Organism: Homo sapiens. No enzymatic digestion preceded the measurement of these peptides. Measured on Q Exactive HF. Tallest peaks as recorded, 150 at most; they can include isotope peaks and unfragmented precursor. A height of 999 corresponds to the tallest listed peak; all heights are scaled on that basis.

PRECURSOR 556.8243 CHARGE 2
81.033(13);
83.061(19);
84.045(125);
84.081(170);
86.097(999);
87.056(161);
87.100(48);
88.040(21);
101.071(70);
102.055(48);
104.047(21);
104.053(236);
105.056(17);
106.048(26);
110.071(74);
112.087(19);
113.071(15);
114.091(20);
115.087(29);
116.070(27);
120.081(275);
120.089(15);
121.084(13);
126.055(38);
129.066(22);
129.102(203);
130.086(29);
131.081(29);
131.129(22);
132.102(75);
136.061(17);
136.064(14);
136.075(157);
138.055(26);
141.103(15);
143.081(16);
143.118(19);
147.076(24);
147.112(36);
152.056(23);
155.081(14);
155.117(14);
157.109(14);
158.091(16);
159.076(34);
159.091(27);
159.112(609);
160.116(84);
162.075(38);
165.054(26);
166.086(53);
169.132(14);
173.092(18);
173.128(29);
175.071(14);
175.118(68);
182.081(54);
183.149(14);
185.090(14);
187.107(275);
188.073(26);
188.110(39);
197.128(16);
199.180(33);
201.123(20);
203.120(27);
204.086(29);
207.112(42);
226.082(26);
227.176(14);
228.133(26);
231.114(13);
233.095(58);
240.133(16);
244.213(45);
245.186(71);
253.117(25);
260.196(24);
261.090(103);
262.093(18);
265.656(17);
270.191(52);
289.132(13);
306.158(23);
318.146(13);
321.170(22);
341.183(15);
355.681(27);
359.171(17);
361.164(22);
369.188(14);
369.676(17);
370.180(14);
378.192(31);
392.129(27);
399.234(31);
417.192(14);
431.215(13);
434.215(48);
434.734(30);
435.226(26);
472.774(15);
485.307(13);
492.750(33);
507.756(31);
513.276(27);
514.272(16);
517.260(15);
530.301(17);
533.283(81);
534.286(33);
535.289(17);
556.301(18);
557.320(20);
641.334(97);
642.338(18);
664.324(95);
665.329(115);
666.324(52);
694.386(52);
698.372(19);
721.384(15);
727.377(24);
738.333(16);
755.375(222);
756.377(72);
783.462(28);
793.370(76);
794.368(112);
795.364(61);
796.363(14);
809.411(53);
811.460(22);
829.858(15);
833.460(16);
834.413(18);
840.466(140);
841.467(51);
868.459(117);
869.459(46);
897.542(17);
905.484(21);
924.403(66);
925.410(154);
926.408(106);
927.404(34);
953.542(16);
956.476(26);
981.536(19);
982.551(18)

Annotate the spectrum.
84.045: imm. E-H2O; 86.097: imm. L/I; 87.056: imm. N; 87.100: imm. L/I M+1; 101.071: imm. Q; 102.055: imm. E; 112.087: imm. R-NH3; 114.091: y1-H2O; 132.102: y1; 227.176: y2-H2O; 245.186: y2; 270.191: b2; 321.170: b5 2+; 369.188: b6-H2O 2+; 369.676: b6-NH3 2+; 370.180: b6-NH3 2+ M+1; 378.192: b6 2+; 399.234: b3; 434.734: b7 2+; 513.276: b4; 641.334: b5; 642.338: b5 M+1; 727.377: a6; 755.375: b6; 756.377: b6 M+1; 840.466: a7; 841.467: a7 M+1; 868.459: b7; 869.459: b7 M+1; 981.536: b8

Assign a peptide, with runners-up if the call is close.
{"RLENQNLLI": "99%"}

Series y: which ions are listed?
y1 and y2.